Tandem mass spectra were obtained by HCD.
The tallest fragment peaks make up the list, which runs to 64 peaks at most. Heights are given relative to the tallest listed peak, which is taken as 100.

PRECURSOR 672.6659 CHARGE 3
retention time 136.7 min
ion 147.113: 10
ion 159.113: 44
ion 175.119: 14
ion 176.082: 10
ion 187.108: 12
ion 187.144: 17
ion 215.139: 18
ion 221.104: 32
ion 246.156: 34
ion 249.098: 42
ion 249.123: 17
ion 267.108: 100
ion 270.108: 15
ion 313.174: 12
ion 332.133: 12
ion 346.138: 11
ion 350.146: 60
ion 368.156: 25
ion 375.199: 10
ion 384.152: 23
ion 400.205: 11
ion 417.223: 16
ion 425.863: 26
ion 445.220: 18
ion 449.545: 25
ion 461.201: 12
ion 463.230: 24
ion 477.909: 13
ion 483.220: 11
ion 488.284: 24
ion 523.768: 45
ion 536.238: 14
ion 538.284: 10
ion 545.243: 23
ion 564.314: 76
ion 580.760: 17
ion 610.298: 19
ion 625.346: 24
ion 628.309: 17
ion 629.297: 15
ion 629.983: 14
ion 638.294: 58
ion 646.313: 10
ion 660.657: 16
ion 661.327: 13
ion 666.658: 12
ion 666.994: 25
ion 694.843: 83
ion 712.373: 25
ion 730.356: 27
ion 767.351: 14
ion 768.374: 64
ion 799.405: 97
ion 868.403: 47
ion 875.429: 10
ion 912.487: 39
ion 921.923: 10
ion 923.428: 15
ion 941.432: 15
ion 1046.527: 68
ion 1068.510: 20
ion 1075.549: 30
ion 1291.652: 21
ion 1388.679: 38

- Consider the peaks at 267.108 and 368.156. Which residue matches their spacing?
  Peak-to-peak difference 101.048; matches threonine (T), residue mass 101.048.

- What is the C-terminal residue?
  Arginine (R)

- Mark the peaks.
  175.12  y1 +R
246.16  y2 +A
375.20  y3 +E
488.28  y4 +L
625.35  y5 +H
313.17  y5++
712.37  y6 +S
799.41  y7 +S
400.21  y7++
912.49  y8 +L
1075.55  y9 +Y
538.28  y9++
646.31  y11++ +SE
1388.68  y12 +P
694.84  y12++
768.37  y13++ +F
875.43  y15++ +TI
267.11  b2 +EH
368.16  b3 +T
628.31  b5 +IF
941.43  b8 +PSE
249.10  b2-H2O
350.15  b3-H2O
463.23  b4-H2O
610.30  b5-H2O
923.43  b8-H2O
666.66  parent-H2O+++
666.99  parent-NH3+++
187.14  int(TI-CO)
215.14  int(TI)
461.20  int(FPSE)

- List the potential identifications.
  EHTIFPSEYLSSHLEAR, probability 99%

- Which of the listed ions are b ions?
  b2, b3, b5 and b8.

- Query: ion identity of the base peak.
  The signal at m/z 267.108 is annotated b2: the first 2 residues (EH), charge 1+.

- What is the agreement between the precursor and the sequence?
  Calc. m/z 672.6656, error +0.5 ppm.